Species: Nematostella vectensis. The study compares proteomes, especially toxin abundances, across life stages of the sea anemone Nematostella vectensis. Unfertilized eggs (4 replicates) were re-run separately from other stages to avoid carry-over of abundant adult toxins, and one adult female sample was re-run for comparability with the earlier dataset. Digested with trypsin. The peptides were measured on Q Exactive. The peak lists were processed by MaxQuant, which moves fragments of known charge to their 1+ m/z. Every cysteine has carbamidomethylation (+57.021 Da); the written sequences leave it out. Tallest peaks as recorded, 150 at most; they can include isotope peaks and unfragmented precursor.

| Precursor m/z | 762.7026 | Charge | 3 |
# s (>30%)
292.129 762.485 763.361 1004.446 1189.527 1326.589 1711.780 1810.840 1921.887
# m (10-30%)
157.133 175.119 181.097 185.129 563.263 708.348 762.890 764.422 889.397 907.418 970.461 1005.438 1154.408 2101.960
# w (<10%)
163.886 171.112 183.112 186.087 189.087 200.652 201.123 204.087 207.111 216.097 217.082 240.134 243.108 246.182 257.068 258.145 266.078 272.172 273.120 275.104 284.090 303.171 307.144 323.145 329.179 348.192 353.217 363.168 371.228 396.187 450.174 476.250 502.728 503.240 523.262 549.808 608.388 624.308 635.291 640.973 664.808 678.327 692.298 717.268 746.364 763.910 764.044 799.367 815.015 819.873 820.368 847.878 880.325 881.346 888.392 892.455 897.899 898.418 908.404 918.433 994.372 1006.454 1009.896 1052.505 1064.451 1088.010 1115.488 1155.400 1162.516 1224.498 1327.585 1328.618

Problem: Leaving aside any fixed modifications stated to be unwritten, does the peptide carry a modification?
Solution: No modification to report.

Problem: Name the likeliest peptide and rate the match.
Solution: LAYQVGQSIHGQPSQELCDR
Confidence: 99%
Other candidates: nothing close

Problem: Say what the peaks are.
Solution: 175.119 y(1)+, 450.174 y(3)+, 563.263 y(4)+, 692.298 y(5)+, 820.368 y(6)+, 1004.446 y(8)+, 502.728 y(8)++, 1189.527 y(10)+, 1326.589 y(11)+, 1711.780 y(15)+, 1810.840 y(16)+, 2101.960 y(18)+, 185.129 b(2)+, 348.192 b(3)+, 476.250 b(4)+, 273.120 y(2)-NH3+, 217.082 y(3)-NH3++, 1115.488 y(9)-NH3+, 847.878 y(15)-NH3++, 1921.887 y(17)-NH3+, 157.133 a(2)+, 183.112 internal-SI-H2O, 186.087 internal-GQ, 201.123 internal-SI, 216.097 internal-QS, 292.129 internal-YQ, 323.145 internal-HGQ, 329.179 internal-QSI, 363.168 internal-AYQ, 1327.585 y(11)+ 13C

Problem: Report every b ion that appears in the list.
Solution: b2, b3 and b4.

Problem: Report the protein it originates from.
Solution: Piwi2 (A0A286RTI8), residues 1034 to 1053; number of other genes with the same peptide: 1.

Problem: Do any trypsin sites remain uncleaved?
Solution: No.

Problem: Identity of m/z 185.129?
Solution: The annotation at m/z 185.129 is b(2)+, which stands for the first 2 residues (LA), charge 1+.